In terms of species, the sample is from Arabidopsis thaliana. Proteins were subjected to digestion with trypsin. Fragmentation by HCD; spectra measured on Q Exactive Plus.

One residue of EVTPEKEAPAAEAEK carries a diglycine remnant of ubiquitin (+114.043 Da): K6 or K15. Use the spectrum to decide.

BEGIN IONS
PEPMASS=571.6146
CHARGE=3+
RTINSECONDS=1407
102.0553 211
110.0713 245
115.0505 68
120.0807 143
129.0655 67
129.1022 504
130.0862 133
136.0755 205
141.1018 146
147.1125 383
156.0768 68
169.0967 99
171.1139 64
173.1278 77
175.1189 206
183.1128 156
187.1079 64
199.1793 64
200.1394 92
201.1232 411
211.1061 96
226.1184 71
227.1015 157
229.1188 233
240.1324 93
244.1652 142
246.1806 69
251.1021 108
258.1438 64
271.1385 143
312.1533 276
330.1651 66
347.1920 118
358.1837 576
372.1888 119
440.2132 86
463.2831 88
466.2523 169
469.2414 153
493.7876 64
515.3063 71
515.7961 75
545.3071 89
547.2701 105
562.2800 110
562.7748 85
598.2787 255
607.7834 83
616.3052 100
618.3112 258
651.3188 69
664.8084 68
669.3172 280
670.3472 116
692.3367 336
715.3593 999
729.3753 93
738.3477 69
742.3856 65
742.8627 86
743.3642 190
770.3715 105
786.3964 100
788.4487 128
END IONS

Putting the modification on K6 matches y1 at 147.1125, y7++ at 358.1837 and y7 at 715.3593; putting it on K15 does not. The modification is placed on K6, which gives EVTPEK[+114.0429]EAPAAEAEK.

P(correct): 0.99
Annotation: 147.1125 is y1, 347.1920 is y3, 547.2701 is y5, 618.3112 is y6, 715.3593 is y7, 358.1837 is y7++, 786.3964 is y8, 692.3367 is y12++, 742.8627 is y13++, 229.1188 is b2, 330.1651 is b3, 129.1022 is y1-H2O, 130.0862 is y1-NH3, 258.1438 is y2-H2O, 211.1061 is b2-H2O, 312.1533 is b3-H2O, 102.0553 is a1, 201.1232 is a2, 141.1018 is internal AP-CO, 169.0967 is internal AP, 227.1015 is internal PE, 240.1324 is internal APA, 372.1888 is internal EK[+114.0429], 440.2132 is internal PAAEA, 469.2414 is internal PEK[+114.0429], 598.2787 is internal PEK[+114.0429]E, 669.3172 is internal PEK[+114.0429]EA